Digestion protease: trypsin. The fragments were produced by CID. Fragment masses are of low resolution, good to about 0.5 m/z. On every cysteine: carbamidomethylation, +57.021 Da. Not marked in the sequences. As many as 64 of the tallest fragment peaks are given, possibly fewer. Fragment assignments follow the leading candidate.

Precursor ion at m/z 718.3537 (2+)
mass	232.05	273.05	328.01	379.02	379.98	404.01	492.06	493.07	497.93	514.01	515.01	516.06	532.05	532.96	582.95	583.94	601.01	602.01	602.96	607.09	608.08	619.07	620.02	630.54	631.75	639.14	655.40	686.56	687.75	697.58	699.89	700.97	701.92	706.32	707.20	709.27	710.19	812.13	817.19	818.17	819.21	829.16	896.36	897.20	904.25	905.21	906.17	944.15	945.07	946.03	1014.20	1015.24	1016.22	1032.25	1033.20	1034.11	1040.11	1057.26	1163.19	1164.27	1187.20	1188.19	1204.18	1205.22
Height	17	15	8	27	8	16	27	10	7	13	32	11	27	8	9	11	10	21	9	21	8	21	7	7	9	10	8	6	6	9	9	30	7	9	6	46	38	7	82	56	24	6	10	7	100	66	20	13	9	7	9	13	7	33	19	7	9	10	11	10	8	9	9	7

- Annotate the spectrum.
  y_2 at 232.05; b_3 at 273.05; y_3 at 379.02; y_3 M+1 at 379.98; b_4 at 404.01; y_4 at 492.06; y_4 M+1 at 493.07; b_5-H2O at 514.01; b_5-NH3 at 515.01; b_5-NH3 M+1 at 516.06; b_5 at 532.05; b_5 M+1 at 532.96; b_6-H2O at 601.01; b_6-NH3 at 602.01; b_6-NH3 M+1 at 602.96; y_5 at 607.09; y_5 M+1 at 608.08; b_6 at 619.07; b_6 M+1 at 620.02; y_11++ at 639.14; parent-H2O++ at 709.27; b_8-NH3 at 812.13; y_7 at 817.19; y_7 M+1 at 818.17; b_8 at 829.16; y_8 at 904.25; y_8 M+1 at 905.21; b_9 at 944.15; b_9 M+1 at 945.07; y_9 at 1032.25; y_9 M+1 at 1033.20; b_10 at 1057.26

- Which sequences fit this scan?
  TGNMQSPIDLFGR, firm

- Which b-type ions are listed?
  b3, b4, b5, b6, b8, b9 and b10.

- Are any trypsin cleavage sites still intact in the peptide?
  No, none.

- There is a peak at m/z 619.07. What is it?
  It is b_6 at m/z 619.07: the first 6 residues (TGNMQS), charge 1+.

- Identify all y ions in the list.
  y2, y3, y4, y5, y7, y8, y9 and y11.